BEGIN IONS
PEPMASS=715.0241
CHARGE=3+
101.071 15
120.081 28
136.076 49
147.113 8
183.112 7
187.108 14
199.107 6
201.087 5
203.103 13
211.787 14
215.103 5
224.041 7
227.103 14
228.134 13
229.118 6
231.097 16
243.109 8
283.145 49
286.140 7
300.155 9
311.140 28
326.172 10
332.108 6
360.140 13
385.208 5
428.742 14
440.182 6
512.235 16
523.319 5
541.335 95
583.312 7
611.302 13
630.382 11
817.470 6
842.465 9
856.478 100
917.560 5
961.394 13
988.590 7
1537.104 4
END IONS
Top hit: none found

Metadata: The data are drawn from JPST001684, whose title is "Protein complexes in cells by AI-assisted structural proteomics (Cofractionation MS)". The sample originates from Bacillus subtilis subsp. subtilis str. 168. Experimental condition: strain: 168. Protease: trypsin. Spectra from Q Exactive.